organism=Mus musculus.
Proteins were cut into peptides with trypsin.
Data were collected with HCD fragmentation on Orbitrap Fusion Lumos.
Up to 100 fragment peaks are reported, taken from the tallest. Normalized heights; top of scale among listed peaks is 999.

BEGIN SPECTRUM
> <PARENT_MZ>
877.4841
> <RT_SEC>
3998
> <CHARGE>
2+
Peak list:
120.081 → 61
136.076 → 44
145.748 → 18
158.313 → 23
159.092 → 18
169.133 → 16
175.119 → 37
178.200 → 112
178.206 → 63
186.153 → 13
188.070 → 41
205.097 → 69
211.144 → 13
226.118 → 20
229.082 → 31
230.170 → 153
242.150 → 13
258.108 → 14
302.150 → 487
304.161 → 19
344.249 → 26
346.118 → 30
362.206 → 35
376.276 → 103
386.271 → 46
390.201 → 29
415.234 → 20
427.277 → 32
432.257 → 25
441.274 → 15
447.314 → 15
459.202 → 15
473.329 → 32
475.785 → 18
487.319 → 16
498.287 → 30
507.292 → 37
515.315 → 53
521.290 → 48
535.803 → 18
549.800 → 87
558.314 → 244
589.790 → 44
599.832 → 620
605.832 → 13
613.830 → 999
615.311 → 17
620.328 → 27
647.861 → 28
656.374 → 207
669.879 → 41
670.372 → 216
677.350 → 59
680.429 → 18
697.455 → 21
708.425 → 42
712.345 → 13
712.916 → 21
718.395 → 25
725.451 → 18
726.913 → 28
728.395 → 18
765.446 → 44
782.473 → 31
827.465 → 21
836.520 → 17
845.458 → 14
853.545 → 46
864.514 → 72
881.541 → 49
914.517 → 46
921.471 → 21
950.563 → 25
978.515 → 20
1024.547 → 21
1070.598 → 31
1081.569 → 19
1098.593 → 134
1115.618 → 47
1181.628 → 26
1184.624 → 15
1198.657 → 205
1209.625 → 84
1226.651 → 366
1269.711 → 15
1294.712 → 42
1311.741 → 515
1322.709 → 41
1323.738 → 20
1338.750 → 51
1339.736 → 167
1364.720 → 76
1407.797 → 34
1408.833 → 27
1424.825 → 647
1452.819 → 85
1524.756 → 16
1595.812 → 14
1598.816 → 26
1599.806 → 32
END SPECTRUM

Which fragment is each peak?
205.097 y1 +W, 302.150 y2 +P, 415.234 y3 +I, 656.374 y5 +QI, 386.271 b1 +[+229.1629]-R, 515.315 b2 +E, 725.451 b4 +PI, 782.473 b5 +G, 881.541 b6 +V, 441.274 b6 2+, 521.290 b7 2+ +C[+57.0215], 1098.593 b8 +G, 549.800 b8 2+, 1226.651 b9 +Q, 613.830 b9 2+, 1339.736 b10 +I, 670.372 b10 2+, 1452.819 b11 +I, 726.913 b11 2+, 498.287 b2-NH3, 708.425 b4-NH3, 765.446 b5-NH3, 864.514 b6-NH3, 1024.547 b7-NH3, 1081.569 b8-NH3, 1209.625 b9-NH3, 1322.709 b10-NH3, 718.395 b11-NH3 2+, 487.319 a2, 697.455 a4, 853.545 a6, 1070.598 a8, 1198.657 a9, 1311.741 a10, 1424.825 a11, 211.144 internal-PI, 242.150 internal-QI, 346.118 internal-C[+57.0215]GQ, 459.202 internal-C[+57.0215]GQI, 159.092 imm. W, 230.170 cleaved tag

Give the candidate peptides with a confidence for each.
[+229.1629]-REPIGVC[+57.0215]GQIIPW, firm, 99%

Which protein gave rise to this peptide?
Aldehyde dehydrogenase 1A1 (Aldh1a1, P24549), residues 157 to 169; the same sequence is also encoded elsewhere (other genes: 1).

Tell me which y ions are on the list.
y1, y2, y3 and y5.

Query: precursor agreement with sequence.
Expected m/z 877.4847; deviation -0.7 ppm.